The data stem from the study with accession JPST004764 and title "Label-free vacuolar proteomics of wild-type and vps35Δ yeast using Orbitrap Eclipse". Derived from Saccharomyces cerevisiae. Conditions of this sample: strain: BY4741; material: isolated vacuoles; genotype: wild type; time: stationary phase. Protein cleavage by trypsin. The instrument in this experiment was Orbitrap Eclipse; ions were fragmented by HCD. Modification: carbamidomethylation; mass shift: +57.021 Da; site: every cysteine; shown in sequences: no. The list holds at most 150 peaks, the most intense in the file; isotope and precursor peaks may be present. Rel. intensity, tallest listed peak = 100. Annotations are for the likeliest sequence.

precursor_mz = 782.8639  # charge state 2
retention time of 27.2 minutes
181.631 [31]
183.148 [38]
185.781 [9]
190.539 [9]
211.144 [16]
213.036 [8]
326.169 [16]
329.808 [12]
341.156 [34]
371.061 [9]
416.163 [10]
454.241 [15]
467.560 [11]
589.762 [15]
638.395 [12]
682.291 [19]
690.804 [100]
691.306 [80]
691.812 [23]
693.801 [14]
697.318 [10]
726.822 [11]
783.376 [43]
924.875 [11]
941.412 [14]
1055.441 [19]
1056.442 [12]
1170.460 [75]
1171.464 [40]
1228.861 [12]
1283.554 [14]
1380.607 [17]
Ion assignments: 690.804 y12^2, 691.306 y12^2+i, 1170.460 y10, 1171.464 y10+i, 183.148 internal PI-CO, 341.156 y3, 691.812 y12^2+2i, 682.291 y12-NH3^2, 1055.441 y9, 1380.607 y12, 211.144 internal PI, 326.169 internal PID, 454.241 y4, 1283.554 y11, 1056.442 y9+i, 697.318 y6
Peptide matches:
* IAPIDDNENELHGQ 0.99
PTMs: none
Molecular formula: C65H101N19O26
Mass error: -2.1 ppm
Explained intensity: 70%
Protein match: Major facilitator superfamily domain-containing protein YCR023C (YCR023C, P25351)
Taxon: Saccharomyces cerevisiae
Observed mass: 1563.713 Da
Order taken from the database: I1-A2, D6-E8, N9-E10, H12-Q14